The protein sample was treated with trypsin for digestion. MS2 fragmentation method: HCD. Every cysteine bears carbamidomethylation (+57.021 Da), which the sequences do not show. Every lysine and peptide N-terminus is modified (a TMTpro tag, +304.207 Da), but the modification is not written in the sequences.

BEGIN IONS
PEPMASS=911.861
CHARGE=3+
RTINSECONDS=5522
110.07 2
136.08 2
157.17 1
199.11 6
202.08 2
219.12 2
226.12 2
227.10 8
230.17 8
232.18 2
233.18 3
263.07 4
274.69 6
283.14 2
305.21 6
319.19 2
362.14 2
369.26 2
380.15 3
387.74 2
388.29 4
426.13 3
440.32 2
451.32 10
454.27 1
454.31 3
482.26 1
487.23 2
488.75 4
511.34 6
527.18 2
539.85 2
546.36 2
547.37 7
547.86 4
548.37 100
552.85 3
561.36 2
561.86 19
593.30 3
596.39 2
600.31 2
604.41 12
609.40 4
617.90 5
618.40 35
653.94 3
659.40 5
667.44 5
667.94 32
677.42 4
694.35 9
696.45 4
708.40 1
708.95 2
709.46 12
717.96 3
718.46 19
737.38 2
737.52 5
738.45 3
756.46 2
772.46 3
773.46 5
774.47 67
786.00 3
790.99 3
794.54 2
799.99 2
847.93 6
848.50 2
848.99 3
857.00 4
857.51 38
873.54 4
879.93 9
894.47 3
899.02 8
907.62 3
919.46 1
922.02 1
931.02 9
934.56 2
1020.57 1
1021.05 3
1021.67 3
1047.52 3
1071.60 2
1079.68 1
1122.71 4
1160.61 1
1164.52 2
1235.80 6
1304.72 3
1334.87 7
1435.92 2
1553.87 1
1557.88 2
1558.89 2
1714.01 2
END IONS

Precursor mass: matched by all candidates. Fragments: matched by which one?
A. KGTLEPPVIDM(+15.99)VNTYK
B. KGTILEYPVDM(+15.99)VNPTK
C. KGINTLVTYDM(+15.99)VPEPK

C = KGINTLVTYDM(+15.99)VPEPK.

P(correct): 99%
Annotated peaks:
| m/z | ion |
|---|---|
| 136.08 | immonium Y |
| 199.11 | int. PE-28 |
| 227.10 | int. PE |
| 263.07 | int. DM(+15.99) |
| 274.69 | y2^2+ |
| 305.21 | cleaved tag |
| 362.14 | int. DM(+15.99)V |
| 369.26 | b1^2+ |
| 380.15 | int. TYD |
| 387.74 | y4^2+ |
| 426.13 | int. YDM(+15.99) |
| 451.32 | y1 |
| 454.31 | b3^2+ |
| 511.34 | b4^2+ |
| 527.18 | int. TYDM(+15.99) |
| 548.37 | y2 |
| 552.85 | b5-18^2+ |
| 561.86 | b5^2+ |
| 609.40 | b6-18^2+ |
| 618.40 | b6^2+ |
| 659.40 | y3-18 |
| 667.94 | b7^2+ |
| 677.42 | y3 |
| 709.46 | b8-18^2+ |
| 718.46 | b8^2+ |
| 737.52 | b1 |
| 756.46 | y4-18 |
| 774.47 | y4 |
| 790.99 | b9-18^2+ |
| 794.54 | b2 |
| 799.99 | b9^2+ |
| 848.50 | b10-18^2+ |
| 848.99 | b10-17^2+ |
| 857.51 | b10^2+ |
| 873.54 | y5 |
| 907.62 | b3 |
| 922.02 | b11-18^2+ |
| 931.02 | b11^2+ |
| 1020.57 | y6 |
| 1021.67 | b4 |
| 1071.60 | y7-64 |
| 1122.71 | b5 |
| 1235.80 | b6 |
| 1334.87 | b7 |
| 1435.92 | b8 |
| 1714.01 | b10 |